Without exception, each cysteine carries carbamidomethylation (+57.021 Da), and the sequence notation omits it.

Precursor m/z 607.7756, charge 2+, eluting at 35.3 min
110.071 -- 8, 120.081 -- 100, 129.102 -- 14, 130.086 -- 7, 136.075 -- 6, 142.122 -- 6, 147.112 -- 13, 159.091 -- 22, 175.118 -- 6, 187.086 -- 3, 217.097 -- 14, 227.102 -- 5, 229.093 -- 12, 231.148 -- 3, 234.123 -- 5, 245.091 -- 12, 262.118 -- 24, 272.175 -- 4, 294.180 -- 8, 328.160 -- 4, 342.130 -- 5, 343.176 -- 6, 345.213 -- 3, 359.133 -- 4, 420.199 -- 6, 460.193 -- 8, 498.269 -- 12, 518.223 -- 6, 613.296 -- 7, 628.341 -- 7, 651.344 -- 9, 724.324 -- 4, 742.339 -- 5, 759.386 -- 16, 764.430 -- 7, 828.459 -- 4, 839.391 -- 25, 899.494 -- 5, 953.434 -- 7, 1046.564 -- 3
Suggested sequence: FNNPEDGFFK (99%)
PTMs: none
Formula: C57H75N13O17
Monoisotopic mass: 1213.5404 Da
Share of listed intensity explained: 64%
Precursor neutral mass: 1213.537 Da
Residues whose order the peaks leave open: F1-N2, G7-F8
Fragment matches:
110.071 -- 8 unassigned, 120.081 -- 100 imm F, 129.102 -- 14 y1-H2O, 130.086 -- 7 y1-NH3, 136.075 -- 6 unassigned, 142.122 -- 6 unassigned, 147.112 -- 13 y1, 159.091 -- 22 unassigned, 175.118 -- 6 unassigned, 187.086 -- 3 unassigned, 217.097 -- 14 unassigned, 227.102 -- 5 int(PE), 229.093 -- 12 int(NN), 231.148 -- 3 unassigned, 234.123 -- 5 a2, 245.091 -- 12 b2-NH3, 262.118 -- 24 b2, 272.175 -- 4 unassigned, 294.180 -- 8 y2, 328.160 -- 4 unassigned, 342.130 -- 5 int(PED), 343.176 -- 6 unassigned, 345.213 -- 3 unassigned, 359.133 -- 4 b3-NH3, 420.199 -- 6 y7^2, 460.193 -- 8 unassigned, 498.269 -- 12 y4, 518.223 -- 6 unassigned, 613.296 -- 7 y5, 628.341 -- 7 unassigned, 651.344 -- 9 unassigned, 724.324 -- 4 y6-H2O, 742.339 -- 5 y6, 759.386 -- 16 unassigned, 764.430 -- 7 unassigned, 828.459 -- 4 unassigned, 839.391 -- 25 y7, 899.494 -- 5 unassigned, 953.434 -- 7 y8, 1046.564 -- 3 unassigned

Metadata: The sample is from Homo sapiens. Experimental condition: run type: fraction series; strain: HCCLM3; material: cells; health: hepatocellular carcinoma; method: Q Exactive, data-dependent LC-MS/MS. Precursors were fragmented using HCD.